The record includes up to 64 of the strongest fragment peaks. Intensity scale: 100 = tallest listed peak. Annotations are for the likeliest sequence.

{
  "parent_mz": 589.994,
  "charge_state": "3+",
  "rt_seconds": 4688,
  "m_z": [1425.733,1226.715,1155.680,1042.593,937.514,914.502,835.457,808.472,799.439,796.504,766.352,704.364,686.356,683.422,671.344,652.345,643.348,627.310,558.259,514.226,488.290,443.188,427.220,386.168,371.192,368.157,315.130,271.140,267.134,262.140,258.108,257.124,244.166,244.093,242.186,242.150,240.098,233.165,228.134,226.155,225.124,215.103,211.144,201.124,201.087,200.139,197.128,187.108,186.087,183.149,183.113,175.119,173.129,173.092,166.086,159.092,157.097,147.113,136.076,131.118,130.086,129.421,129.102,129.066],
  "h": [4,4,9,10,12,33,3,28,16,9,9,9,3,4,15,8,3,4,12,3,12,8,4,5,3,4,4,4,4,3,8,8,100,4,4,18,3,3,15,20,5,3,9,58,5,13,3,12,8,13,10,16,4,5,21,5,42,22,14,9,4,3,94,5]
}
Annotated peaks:
129.07 internal-GA
129.10 a2
130.09 y1-NH3
147.11 y1
157.10 b2
173.09 internal-AE-CO
183.15 internal-PI-CO
186.09 internal-NA
200.14 a3
201.09 internal-AE
211.14 internal-PI
226.16 y2-H2O
228.13 b3
240.10 internal-GAE-H2O
242.19 internal-LK
244.09 internal-EN
244.17 y2
257.12 internal-NAA
258.11 internal-GAE
315.13 internal-AEN
386.17 internal-AENA
427.22 internal-PITD
488.29 y4
558.26 internal-PITDM
671.34 internal-PITDML
686.36 y6-H2O
704.36 y6
799.44 y7-H2O
914.50 y8
1042.59 y9
1155.68 y10
1226.72 y11
Sequence: VGAENAALKPITDMLPK - 99%
Molecular formula: C78H134N20O24S | Calculated mass: 1766.9601 Da | Intensity explained: 64% | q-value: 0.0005

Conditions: The digestion used trypsin. The data come from Q Exactive.